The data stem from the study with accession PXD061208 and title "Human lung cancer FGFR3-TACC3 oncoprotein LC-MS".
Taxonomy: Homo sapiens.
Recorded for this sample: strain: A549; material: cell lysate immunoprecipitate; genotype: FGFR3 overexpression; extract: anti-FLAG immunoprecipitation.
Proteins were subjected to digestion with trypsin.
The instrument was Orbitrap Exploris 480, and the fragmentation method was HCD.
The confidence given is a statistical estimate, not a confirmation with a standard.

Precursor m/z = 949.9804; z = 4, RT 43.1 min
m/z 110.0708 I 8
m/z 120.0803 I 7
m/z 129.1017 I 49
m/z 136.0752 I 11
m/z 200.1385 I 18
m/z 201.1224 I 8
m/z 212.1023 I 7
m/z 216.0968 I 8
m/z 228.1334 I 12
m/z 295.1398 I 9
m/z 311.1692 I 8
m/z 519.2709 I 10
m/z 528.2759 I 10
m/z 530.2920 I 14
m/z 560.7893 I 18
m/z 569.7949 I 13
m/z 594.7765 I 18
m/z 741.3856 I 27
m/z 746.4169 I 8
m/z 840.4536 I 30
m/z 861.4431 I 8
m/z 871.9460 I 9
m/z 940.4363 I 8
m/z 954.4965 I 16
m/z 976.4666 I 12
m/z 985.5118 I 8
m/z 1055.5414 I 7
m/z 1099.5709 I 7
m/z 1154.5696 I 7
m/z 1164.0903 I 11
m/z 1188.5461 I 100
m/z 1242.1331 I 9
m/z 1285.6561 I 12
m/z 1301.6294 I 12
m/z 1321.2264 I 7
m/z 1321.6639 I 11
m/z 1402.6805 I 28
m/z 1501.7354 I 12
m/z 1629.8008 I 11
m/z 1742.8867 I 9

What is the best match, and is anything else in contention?
- KINSSPNVNTTASGVEDLNIIQVTIPDDDNERLSK [firm, 99%]

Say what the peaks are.
y(10)	1188.5461
y(1)-H2O	129.1017
b(8)	840.4536
y(12)	1402.6805
b(7)	741.3856
y(10)(2+)	594.7765
int(IN-CO)	200.1385
b(9)	954.4965
b(5)	530.2920
b(11)-H2O(2+)	569.7949
y(13)	1501.7354
y(8)	976.4666
int(IN)	228.1334
y(11)	1301.6294
y(23)(2+)	1285.6561
y(14)	1629.8008
y(20)(2+)	1164.0903
b(10)(2+)	528.2759
b(10)-H2O(2+)	519.2709
y(22)(2+)	1242.1331
y(15)	1742.8867
y(15)(2+)	871.9460
y(7)	861.4431
int(PNV)	311.1692
y(17)(2+)	985.5118
y(6)	746.4169
int(NT)	216.0968
int(VT)	201.1224
b(10)	1055.5414
int(PN)	212.1023
y(19)(2+)	1099.5709

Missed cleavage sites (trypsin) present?
Cleavage did not occur after K1 and R32; the total is 2.

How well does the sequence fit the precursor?
The error is -5.3 ppm relative to the theoretical m/z of 949.9854.

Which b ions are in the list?
b5, b7, b8, b9 and b10.